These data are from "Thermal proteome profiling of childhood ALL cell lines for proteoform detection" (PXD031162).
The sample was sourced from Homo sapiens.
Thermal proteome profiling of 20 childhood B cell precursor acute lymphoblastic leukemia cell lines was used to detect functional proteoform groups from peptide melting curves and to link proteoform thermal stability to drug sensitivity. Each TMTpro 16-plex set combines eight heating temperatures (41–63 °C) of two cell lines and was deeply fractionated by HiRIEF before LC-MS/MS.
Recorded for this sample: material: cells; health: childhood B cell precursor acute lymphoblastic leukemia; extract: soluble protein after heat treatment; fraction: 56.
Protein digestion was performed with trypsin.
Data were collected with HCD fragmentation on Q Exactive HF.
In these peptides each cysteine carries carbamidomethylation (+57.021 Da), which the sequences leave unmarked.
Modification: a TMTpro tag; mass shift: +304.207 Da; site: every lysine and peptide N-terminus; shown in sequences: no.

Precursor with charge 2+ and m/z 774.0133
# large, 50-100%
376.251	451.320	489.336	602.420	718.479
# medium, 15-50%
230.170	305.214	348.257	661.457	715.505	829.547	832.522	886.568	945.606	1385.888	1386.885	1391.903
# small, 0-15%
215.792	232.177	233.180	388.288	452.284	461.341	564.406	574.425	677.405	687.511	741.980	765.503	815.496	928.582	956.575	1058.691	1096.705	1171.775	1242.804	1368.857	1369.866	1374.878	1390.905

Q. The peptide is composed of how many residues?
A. Peptide length = 9 residues.

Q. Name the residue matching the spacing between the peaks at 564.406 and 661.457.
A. The interval measures 97.051 and matches proline (P), residue mass 97.053.

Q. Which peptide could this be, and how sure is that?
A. ALIINGPIK
Probability correct: 0.99
Other contenders: none close

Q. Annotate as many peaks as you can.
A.
  305.214 cleaved tag
  348.257 a_1
  376.251 b_1
  451.320 y_1
  461.341 a_2
  489.336 b_2
  564.406 y_2
  574.425 a_3
  602.420 b_3
  661.457 y_3
  687.511 a_4
  715.505 b_4
  718.479 y_4
  765.503 precursor-NH3++
  815.496 y_5-NH3
  829.547 b_5
  832.522 y_5
  886.568 b_6
  928.582 y_6-NH3
  945.606 y_6
  1058.691 y_7
  1096.705 b_8
  1171.775 y_8